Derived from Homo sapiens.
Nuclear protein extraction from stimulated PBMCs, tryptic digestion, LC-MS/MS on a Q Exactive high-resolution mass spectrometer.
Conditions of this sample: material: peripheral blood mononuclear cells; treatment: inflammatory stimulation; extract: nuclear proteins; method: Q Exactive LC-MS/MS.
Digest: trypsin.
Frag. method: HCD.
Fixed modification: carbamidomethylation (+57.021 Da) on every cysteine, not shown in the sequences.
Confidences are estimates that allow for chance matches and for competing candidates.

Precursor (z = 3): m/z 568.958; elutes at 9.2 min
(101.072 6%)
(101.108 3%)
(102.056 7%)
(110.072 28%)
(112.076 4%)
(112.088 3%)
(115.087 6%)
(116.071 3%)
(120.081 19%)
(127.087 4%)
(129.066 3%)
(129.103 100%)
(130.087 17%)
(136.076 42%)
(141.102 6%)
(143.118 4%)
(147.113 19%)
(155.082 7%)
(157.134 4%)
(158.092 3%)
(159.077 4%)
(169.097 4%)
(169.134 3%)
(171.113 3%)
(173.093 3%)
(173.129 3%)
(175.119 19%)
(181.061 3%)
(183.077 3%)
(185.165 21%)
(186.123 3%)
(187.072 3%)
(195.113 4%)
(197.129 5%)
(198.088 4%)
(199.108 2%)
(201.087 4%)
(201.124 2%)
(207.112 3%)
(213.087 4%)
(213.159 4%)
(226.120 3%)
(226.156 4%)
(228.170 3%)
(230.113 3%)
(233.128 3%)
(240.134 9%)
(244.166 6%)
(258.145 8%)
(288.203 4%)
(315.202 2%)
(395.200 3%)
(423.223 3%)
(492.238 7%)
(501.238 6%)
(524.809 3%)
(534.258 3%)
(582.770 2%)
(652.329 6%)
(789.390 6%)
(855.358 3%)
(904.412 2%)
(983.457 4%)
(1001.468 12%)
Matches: {"IVKEAYPDHTQFEK": "99%"}
Chemical formula: C78H117N19O24
Monoisotopic mass: 1703.8519 Da
Backbone bonds with an ion: 8 of 13
Protein: Thymocyte nuclear protein 1 (THYN1, Q9P016)
Order not fixed by the main ion series: I1-V2, K3-A5, T10-Q11, F12-E13
Marked peaks: y(1) (147.113) | y(3) (423.223) | y(5) (652.329) | y(6) (789.390) | y(6)++ (395.200) | y(7) (904.412) | y(8) (1001.468) | y(8)++ (501.238) | y(9)++ (582.770) | b(2) (213.159) | y(1)-H2O (129.103) | y(1)-NH3 (130.087) | y(2)-H2O (258.145) | y(4)-NH3 (534.258) | y(8)-H2O (983.457) | y(8)-H2O++ (492.238) | a(2) (185.165) | int(EA-CO) (173.093) | int(EA-H2O) (183.077) | int(EA) (201.087) | int(PD) (213.087) | int(VK) (228.170) | int(TQ) (230.113) | immonium Q (101.072) | immonium K (101.108) | immonium E (102.056) | immonium H (110.072) | immonium F (120.081) | immonium Y (136.076)